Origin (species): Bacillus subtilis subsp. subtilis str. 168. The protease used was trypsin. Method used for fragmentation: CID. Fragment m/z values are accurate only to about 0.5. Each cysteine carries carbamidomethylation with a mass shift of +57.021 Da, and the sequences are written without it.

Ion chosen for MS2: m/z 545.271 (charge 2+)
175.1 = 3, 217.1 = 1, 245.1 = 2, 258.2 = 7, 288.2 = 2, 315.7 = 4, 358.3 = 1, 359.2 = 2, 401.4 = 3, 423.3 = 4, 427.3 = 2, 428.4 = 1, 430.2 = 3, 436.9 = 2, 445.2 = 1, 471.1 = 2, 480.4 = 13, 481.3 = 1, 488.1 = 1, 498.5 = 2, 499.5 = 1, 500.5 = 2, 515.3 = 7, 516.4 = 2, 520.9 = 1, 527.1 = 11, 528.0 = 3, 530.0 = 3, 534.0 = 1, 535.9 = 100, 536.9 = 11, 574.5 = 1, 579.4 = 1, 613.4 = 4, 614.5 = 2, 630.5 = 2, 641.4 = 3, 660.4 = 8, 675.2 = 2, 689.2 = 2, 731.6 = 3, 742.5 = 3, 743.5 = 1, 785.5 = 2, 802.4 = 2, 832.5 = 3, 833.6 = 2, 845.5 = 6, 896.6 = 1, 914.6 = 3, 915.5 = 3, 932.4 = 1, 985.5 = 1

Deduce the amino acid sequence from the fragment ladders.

The precursor ion (m/z 545.271, charge 2+) has a neutral mass of 1088.527 Da.

The y series goes from the C-terminus, and its starting value is water plus a proton (19.018):
y1 175.1: +156.1 = R
y2 288.2: +113.1 = L/I
y3 401.4: +113.2 = L/I
y4 500.5: +99.1 = V
y5 660.4: +159.9 = C(+57.02)
y6 731.6: +71.2 = A
y7 845.5: +113.9 = N
From the final y ion to the full peptide (MH+): 244.0 = a gap, perhaps D + E, or F + P, or L/I + M, or M(+15.99) + P

b fragments, read from the N-terminus, starting with one proton (1.007):
b(n) 430.2: +429.2 = a stretch that the mass alone does not identify
b(n) 915.5: +485.3 = a stretch that the mass alone does not identify
From the final b ion to the whole peptide (MH+ minus water): 156.0 = R

Reading, N- to C-terminus: {244.0}NACVLLR (unresolved stretches are given as masses). Any L could be I.

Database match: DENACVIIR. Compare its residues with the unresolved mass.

244.0 = DE (calculated 244.070)
Total: 1088.528 Da calculated, 1088.527 Da from the precursor.

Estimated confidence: 0.99
Identified fragments:
175.1,y1
288.2,y2
401.4,y3
500.5,y4
660.4,y5
731.6,y6
845.5,y7
423.3,y7^2
430.2,b4
915.5,b8
535.9,precursor-H2O^2